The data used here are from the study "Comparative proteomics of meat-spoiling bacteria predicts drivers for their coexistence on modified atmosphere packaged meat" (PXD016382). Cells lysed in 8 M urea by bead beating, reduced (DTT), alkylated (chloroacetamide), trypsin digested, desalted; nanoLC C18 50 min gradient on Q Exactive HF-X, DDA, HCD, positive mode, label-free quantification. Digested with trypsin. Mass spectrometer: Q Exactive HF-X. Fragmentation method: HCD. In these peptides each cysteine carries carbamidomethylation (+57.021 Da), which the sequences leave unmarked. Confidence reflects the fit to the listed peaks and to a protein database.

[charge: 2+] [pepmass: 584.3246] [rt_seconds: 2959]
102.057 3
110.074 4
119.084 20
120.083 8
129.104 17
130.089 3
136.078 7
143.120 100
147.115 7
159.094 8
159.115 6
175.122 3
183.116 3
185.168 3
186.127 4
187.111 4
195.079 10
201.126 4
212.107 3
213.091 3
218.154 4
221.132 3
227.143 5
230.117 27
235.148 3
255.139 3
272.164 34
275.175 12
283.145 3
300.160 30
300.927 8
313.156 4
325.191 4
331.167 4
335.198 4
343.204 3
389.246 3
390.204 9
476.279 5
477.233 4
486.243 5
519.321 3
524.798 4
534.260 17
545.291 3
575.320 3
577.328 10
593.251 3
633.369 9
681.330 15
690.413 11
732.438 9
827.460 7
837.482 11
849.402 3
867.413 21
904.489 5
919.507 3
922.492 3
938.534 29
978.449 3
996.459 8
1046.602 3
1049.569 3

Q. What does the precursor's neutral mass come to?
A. Taking the proton mass 1.00728 off the m/z and then multiplying by 2 gives 1166.635 Da.

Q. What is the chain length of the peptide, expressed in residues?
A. 10 residues long.

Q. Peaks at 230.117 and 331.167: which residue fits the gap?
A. Delta = 101.050; match: threonine (T) (residue mass 101.048).

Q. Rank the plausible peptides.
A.
  TQTFLTSLEK (very strong, 99%)

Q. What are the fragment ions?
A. 147.115 is y1, 389.246 is y3, 476.279 is y4, 577.328 is y5, 690.413 is y6, 837.482 is y7, 938.534 is y8, 230.117 is b2, 331.167 is b3, 129.104 is y1-H2O, 130.089 is y1-NH3, 1049.569 is y9-NH3, 524.798 is y9-H2O++, 212.107 is b2-H2O, 213.091 is b2-NH3, 313.156 is b3-H2O, 575.320 is prec-H2O++, 102.057 is immonium E, 120.083 is immonium F
Probably co-isolated: VSGGLHGVGASVVNALSTK (3+), giving 187.111 is b2, 335.198 is y3, 519.321 is y5, 633.369 is y6, 732.438 is y7, 922.492 is b11, 1046.602 is y11